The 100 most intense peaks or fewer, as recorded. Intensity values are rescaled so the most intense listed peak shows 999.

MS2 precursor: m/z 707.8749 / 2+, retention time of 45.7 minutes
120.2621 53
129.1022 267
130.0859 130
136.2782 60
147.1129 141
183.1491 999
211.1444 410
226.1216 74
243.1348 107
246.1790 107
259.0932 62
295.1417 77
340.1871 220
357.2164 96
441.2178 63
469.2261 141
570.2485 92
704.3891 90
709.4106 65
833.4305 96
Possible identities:
* PLEEIESNKEVK, secure, 99%
Formula: C61H103N15O23 | Theoretical neutral mass: 1413.7351 Da | Precursor mass error: +0.1 ppm | Bond coverage: 7 of 11 | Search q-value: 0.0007 | Protein's organism: Methanocaldococcus jannaschii | Observed mass: 1413.735 Da | Order not shown by the fragments: P1-L2, S7-E10
Matched peaks: 147.1129 = y1, 246.1790 = y2, 704.3891 = y6, 833.4305 = y7, 211.1444 = b2, 340.1871 = b3, 469.2261 = b4, 129.1022 = y1-H2O, 130.0859 = y1-NH3, 357.2164 = y3-H2O, 183.1491 = a2, 259.0932 = internal EE

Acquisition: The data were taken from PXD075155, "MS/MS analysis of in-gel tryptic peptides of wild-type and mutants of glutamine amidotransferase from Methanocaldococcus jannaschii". Taxon: Methanocaldococcus jannaschii. Cleavage enzyme: trypsin. The instrument was Q Exactive HF.